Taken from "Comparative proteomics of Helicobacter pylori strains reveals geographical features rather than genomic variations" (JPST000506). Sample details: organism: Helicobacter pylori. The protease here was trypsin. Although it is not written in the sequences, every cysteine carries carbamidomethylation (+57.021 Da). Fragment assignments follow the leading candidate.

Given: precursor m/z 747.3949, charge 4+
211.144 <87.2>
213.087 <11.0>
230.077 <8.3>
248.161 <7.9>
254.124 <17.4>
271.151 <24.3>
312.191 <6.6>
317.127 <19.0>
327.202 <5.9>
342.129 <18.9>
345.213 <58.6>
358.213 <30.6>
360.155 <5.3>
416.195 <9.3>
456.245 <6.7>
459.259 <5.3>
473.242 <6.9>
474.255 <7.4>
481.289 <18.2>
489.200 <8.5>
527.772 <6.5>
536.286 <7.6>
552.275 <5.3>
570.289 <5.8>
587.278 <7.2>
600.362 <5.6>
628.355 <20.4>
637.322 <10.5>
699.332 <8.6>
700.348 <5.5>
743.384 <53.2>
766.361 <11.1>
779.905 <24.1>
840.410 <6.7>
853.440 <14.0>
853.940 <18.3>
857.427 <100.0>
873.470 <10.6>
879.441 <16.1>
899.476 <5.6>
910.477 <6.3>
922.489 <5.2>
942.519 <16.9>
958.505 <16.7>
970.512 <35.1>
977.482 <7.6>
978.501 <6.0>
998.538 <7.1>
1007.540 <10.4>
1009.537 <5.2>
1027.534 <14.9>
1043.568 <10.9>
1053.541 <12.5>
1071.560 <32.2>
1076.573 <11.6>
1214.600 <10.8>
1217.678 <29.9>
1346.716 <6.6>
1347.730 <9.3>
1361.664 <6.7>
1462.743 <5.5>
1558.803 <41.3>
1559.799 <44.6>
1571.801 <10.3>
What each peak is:
248.161,y2
345.213,y3
474.255,y4
637.322,y5
766.361,y6
879.441,y7
1007.540,y8
1217.678,y10
1346.716,y11
1558.803,y13
779.905,y13(2+)
853.440,y14(2+)
958.505,y16(2+)
271.151,b2
481.289,b4
628.355,b5
743.384,b6
857.427,b7
970.512,b8
1071.560,b9
536.286,b9(2+)
327.202,y3-18
456.245,y4-18
254.124,b2-17
1053.541,b9-18
527.772,b9-17(2+)
600.362,a5
942.519,a8
1043.568,a9
211.144,int PL
213.087,int PD
230.077,int DN
312.191,int LTP
342.129,int PDE
358.213,int PLF
360.155,int FPD
459.259,int TPLF
473.242,int PLFD
489.200,int FPDE
570.289,int PLFPD
699.332,int PLFPDE
853.940,y14(2+) M+1
1347.730,y11 M+1
1559.799,y13 M+1
Best match: NRPLFDNLTPLFPDEPIKLEYEPTK
Match probability: 0.99
Modified residues: none; Molecular formula: C139H212N32O41; Theoretical neutral mass: 2985.5488 Da; Error: +0.6 ppm; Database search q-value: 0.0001; Protein match: Transcription termination factor Rho (rho, A0A0L0PQS7); Position in protein: 151-175; Taxon: Helicobacter pylori; Neutral mass: 2985.550 Da; Stretches of unproven order: N1-R2, P3-L4, P10-L11, P13-D14, P16-I17, T24-K25